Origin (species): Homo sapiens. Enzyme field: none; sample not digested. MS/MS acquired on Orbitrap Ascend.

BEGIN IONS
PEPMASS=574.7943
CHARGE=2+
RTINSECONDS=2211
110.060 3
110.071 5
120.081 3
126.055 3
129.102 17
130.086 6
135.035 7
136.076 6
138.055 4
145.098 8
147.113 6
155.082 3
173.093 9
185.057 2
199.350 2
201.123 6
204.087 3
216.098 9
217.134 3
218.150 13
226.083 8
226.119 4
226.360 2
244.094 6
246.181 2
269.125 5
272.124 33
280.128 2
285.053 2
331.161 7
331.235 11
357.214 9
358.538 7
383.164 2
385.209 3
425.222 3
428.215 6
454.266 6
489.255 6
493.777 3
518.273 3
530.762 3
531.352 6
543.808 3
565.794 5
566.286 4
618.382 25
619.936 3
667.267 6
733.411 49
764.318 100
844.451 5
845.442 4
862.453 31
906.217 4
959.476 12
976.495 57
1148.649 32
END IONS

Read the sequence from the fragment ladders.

Precursor m/z = 574.7943, charge = 2+, neutral mass = 1147.574 Da.

y ladder from the C-terminus, baseline water + proton = 19.018:
y1 147.113: +128.095 = K
y2 218.150: +71.037 = A
y3 331.235: +113.085 = L/I
y5 531.352: +200.117 = possibly L/I + S, or T + V
y6 618.382: +87.030 = S
y7 733.411: +115.029 = D
y8 862.453: +129.042 = E
y9 976.495: +114.042 = N
Remainder from the last y ion to MH+: 172.09 = possibly A + T

So far the sequence reads <172.09>NEDS<200.117>LAK, with masses in place of the unread parts. Each L may be isoleucine.

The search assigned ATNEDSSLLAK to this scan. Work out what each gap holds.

- AT: calculated 172.085, observed 172.09
- SL: calculated 200.116, observed 200.117
The peptide's calculated mass is 1147.572 Da.

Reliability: 99%
Peaks accounted for: 147.113 = y1; 218.150 = y2; 331.235 = y3; 531.352 = y5; 618.382 = y6; 733.411 = y7; 862.453 = y8; 976.495 = y9; 173.093 = b2; 129.102 = y1-H2O; 130.086 = y1-NH3; 201.123 = y2-NH3; 844.451 = y8-H2O; 959.476 = y9-NH3; 530.762 = y10-NH3++; 155.082 = b2-H2O; 269.125 = b3-H2O; 145.098 = a2; 565.794 = p-H2O++; 566.286 = p-NH3++; 216.098 = int. TN; 226.083 = int. NE-H2O; 244.094 = int. NE